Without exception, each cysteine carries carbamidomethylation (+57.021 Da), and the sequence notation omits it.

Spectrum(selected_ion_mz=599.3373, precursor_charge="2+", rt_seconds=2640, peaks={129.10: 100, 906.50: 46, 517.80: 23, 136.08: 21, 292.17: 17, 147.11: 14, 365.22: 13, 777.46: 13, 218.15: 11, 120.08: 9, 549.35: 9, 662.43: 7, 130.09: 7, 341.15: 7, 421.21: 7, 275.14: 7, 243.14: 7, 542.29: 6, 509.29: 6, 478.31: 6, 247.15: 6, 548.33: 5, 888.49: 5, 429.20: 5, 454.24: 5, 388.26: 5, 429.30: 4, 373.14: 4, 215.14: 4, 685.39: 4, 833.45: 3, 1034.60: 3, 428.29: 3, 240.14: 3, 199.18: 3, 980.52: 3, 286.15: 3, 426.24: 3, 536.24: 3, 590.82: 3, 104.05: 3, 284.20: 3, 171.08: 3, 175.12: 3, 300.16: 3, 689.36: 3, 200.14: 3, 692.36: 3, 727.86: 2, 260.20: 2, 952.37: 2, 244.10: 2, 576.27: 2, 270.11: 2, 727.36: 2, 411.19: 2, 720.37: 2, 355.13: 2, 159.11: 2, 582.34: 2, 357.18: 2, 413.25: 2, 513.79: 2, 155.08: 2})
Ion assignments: 147.11 (y_1), 218.15 (y_2), 365.22 (y_3), 478.31 (y_4), 549.35 (y_5), 662.43 (y_6), 777.46 (y_7), 906.50 (y_8), 1034.60 (y_9), 517.80 (y_9++), 292.17 (b_2), 421.21 (b_3), 536.24 (b_4), 720.37 (b_6), 833.45 (b_7), 980.52 (b_8), 129.10 (y_1-H2O), 130.09 (y_1-NH3), 200.14 (y_2-H2O), 888.49 (y_8-H2O), 509.29 (y_9-NH3++), 275.14 (b_2-NH3), 590.82 (precursor-NH3++), 300.16 (DIA internal), 413.25 (DIAL internal), 429.20 (EDIA internal), 120.08 (imm. F), 136.08 (imm. Y)
Leading candidate: YKEDIALFAK (near certain, 99%)
Modified residues: none | Chemical formula: C57H88N12O16 | Calculated mass: 1196.6441 Da | Mass error: +13.3 ppm | Intensity explained: 75% | Cleavages seen: 9 of 9 | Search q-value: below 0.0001 | Observed mass: 1196.660 Da | Order not shown by the fragments: none

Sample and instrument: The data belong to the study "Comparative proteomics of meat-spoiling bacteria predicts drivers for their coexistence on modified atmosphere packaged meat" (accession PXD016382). The enzyme used for digestion was trypsin. Note that the data were acquired on Q Exactive HF-X with HCD fragmentation.